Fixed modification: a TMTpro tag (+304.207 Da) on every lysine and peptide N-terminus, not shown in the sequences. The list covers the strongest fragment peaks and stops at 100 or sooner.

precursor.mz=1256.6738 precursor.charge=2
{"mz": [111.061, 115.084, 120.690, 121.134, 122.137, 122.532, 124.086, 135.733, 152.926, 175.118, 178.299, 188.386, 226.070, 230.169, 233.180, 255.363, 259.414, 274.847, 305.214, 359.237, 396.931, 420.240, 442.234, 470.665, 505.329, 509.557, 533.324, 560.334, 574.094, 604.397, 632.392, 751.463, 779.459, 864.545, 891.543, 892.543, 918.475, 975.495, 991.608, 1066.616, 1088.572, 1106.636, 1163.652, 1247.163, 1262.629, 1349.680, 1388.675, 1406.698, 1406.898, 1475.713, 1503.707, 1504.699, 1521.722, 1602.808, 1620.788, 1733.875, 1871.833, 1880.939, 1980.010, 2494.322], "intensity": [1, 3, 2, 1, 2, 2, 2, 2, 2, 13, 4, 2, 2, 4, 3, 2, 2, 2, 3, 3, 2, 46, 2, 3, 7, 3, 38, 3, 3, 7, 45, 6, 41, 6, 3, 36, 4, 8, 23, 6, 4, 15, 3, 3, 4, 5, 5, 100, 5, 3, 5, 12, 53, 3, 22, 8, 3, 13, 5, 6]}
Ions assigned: 1406.698 -> y14+; 1521.722 -> y15+; 420.240 -> b1+; 632.392 -> b3+; 779.459 -> b4+; 533.324 -> b2+; 892.543 -> b5+; 991.608 -> b6+; 1620.788 -> y16+; 1106.636 -> b7+; 1880.939 -> y18+; 175.118 -> y1+; 1504.699 -> y15-NH3+; 975.495 -> y9+; 1733.875 -> y17+; 604.397 -> a3+; 505.329 -> a2+; 864.545 -> a5+; 751.463 -> a4+; 1503.707 -> y15-H2O+; 1349.680 -> y13+; 1980.010 -> y19+; 1388.675 -> y14-H2O+; 918.475 -> y8+; 1088.572 -> y10+; 359.237 -> y3+; 1163.652 -> b8+; 305.214 -> tag ion
Peptide call: DIVFLVDGSSSLGPSNFNAIR [0.99]
Chemical formula: C106[13C]7H179N27[15N]2O35; Calculated mass: 2511.3294 Da; Mass error: +1.5 ppm; Share of listed intensity explained: 86%; Bond coverage: 13 of 20; Taxon: Mus musculus; Measured neutral mass: 2511.333 Da; Residues whose order the peaks leave open: P14-N18, A19-I20

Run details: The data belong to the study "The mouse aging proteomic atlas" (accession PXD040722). Species: Mus musculus. Sample conditions: strain: C57BL/6J; genotype: wild type; mixed in run: ages 6, 15, 24 and 30 months. The peptides come from proteins digested with trypsin. Instrument for these spectra: Orbitrap Fusion Lumos.